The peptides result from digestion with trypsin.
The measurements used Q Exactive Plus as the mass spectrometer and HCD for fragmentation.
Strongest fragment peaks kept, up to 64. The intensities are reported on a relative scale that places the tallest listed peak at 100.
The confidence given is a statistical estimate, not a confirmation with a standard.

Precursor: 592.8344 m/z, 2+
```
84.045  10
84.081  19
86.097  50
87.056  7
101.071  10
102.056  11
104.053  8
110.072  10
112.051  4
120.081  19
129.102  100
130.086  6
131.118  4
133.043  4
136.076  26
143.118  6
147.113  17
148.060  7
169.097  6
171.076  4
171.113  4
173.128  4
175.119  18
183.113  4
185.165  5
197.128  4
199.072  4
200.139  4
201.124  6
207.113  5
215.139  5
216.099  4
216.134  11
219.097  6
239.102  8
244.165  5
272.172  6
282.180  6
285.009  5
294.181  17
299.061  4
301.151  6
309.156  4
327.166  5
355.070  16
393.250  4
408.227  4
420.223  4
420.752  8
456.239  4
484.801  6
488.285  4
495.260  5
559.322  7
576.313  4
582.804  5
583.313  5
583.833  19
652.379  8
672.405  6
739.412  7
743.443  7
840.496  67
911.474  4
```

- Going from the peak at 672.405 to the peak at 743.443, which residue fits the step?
  For a gap of 71.038, the match is alanine (A), with residue mass 71.037.

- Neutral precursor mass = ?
  Result 1183.654 Da; calc: (m/z − 1.00728) × 2.

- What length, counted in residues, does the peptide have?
  It has 11 residues.

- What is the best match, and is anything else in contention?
  ESKPALAAIER
Reliability: firm
Alternative assignments: -

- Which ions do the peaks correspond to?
  84.045 [Imm-E-H2O], 84.081 [Imm-K-NH3], 86.097 [Imm-L/I], 102.056 [a1], 175.119 [y1], 199.072 [b2-H2O], 282.180 [int(PAL)], 327.166 [b3-H2O], 420.752 [y8++], 484.801 [y9++], 488.285 [y4], 495.260 [b5-H2O], 559.322 [y5], 583.833 [precursor-H2O++], 672.405 [y6], 743.443 [y7], 840.496 [y8]